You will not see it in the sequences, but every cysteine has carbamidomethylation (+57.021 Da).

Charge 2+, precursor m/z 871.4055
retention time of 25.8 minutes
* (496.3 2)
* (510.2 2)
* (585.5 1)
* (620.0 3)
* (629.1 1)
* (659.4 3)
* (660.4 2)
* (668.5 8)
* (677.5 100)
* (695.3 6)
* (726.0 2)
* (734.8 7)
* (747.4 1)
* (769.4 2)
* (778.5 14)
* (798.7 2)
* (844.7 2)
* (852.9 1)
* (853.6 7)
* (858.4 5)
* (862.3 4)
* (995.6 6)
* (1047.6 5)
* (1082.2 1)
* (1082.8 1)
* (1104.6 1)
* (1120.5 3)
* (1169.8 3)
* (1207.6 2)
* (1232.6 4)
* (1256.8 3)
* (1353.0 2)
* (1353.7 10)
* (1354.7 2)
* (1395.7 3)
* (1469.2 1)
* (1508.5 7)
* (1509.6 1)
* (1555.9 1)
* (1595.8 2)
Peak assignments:
* 510.2 = y(4)
* 695.3 = y(6)
* 858.4 = y(7)
* 995.6 = y(8)
* 1169.8 = y(10)
* 1256.8 = y(11)
* 1353.7 = y(12)
* 677.5 = y(12)^2
* 734.8 = y(13)^2
* 778.5 = y(14)^2
* 747.4 = b(8)
* 1047.6 = b(10)
* 1104.6 = b(11)
* 1232.6 = b(12)
* 1395.7 = b(13)
* 1508.5 = b(14)
* 1595.8 = b(15)
* 620.0 = y(11)-H2O^2
* 668.5 = y(12)-H2O^2
* 769.4 = y(14)-H2O^2
* 862.3 = prec-H2O^2
* 1354.7 = y(12) iso1
* 1509.6 = b(14) iso1
Matches:
* SVSDPSSSHYGQYLSK (99%)
Modifications: none | Elemental formula: C75H112N20O28 | Calculated mass: 1740.7955 Da | Explained intensity: 85% | Cleavages seen: 13 of 15 | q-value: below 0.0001 | Neutral mass: 1740.796 Da

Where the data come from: Organism: Verticillium longisporum. Supernatant proteins precipitated with TCA/acetone, separated by 12% SDS-PAGE, lanes cut into ten slices, in-gel trypsin digestion; C18 PepMap nano-LC with LTQ Velos Pro MS/MS; Proteome Discoverer Sequest/Mascot search, spectral counting. Sample conditions: strain: Vl43; material: culture supernatant (exoproteome); medium: simulated xylem medium; time: 4 days in test medium after 4 days pre-culture. The digest was prepared with trypsin. Data were collected with CID fragmentation on LTQ Orbitrap Velos. Fragment m/z values are accurate only to about 0.5.